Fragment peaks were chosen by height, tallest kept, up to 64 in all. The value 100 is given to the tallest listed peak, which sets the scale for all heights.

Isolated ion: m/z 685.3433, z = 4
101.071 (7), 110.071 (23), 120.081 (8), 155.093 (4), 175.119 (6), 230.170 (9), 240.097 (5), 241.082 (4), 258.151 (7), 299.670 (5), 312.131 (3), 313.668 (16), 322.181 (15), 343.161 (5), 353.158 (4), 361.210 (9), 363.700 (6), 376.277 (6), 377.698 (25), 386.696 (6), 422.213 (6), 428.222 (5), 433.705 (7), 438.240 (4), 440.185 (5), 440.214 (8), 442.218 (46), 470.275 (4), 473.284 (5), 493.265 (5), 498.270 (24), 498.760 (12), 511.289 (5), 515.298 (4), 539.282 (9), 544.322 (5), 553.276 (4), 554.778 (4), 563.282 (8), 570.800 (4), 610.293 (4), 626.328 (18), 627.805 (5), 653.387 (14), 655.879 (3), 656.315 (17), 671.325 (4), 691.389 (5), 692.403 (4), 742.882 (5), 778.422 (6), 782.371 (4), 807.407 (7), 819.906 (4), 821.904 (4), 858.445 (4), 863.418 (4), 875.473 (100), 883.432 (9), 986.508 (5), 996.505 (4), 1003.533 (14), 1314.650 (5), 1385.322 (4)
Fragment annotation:
* 175.12 = y(1)
* 473.28 = y(4)
* 544.32 = y(5)
* 691.39 = y(6)
* 778.42 = y(7)
* 875.47 = y(8)
* 438.24 = y(8)^2
* 1003.53 = y(9)
* 570.80 = y(10)^2
* 1314.65 = y(12)
* 742.88 = y(14)^2
* 807.41 = y(15)^2
* 361.21 = b(1)
* 498.27 = b(2)
* 626.33 = b(3)
* 313.67 = b(3)^2
* 377.70 = b(4)^2
* 883.43 = b(5)
* 442.22 = b(5)^2
* 996.51 = b(6)
* 498.76 = b(6)^2
* 563.28 = b(7)^2
* 627.81 = b(8)^2
* 656.32 = b(9)^2
* 858.45 = y(8)-17
* 986.51 = y(9)-17
* 493.27 = y(9)-18^2
* 863.42 = y(16)-17^2
* 433.71 = b(5)-17^2
* 470.28 = a(2)
* 312.13 = SSH internal
* 353.16 = SHQ internal
* 101.07 = imm Q
* 110.07 = imm H
* 120.08 = imm F
* 230.17 = tag ion
Putative peptide: (+229.16)-MHQQELEEGISSHQPSFAALNR
Match confidence: high, 99%
Next best: n/a
Calculated mass: 2737.3445 Da
Error: -0.1 ppm
Matched intensity: 74%
Bonds covered: 18 of 21
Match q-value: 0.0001

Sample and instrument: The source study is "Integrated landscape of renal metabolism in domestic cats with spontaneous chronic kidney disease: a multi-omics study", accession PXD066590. Sample origin: Felis catus. Proteins were subjected to digestion with trypsin. The instrument used was Orbitrap Fusion Lumos.